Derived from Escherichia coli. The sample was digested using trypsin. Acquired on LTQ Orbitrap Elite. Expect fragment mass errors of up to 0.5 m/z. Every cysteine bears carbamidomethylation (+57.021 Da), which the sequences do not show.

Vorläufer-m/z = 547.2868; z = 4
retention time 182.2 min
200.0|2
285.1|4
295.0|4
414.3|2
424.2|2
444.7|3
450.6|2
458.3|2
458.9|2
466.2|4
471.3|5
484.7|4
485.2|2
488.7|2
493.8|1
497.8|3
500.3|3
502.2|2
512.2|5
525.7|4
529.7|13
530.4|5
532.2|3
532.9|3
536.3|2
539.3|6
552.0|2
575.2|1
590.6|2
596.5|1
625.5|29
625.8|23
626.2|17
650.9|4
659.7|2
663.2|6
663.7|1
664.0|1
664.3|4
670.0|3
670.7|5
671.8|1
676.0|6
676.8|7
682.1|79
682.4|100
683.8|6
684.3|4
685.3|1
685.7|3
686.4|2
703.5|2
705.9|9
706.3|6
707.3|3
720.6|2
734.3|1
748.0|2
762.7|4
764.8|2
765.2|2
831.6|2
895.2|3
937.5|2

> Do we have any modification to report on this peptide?
Nope.

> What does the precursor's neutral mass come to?
Result 2185.118 Da; calc: (m/z − 1.00728) × 4.

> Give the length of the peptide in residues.
A total of 20 residues.

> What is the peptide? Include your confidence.
AAGLSQYEHLIDDAIAWGKK, 0.99

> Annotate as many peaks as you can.
y12^2	683.8
y16^2	937.5
y16^3	625.5
y18^3	682.4
y19^3	705.9

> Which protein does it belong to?
Transaldolase A (talA, P0A869), residues 41 to 60.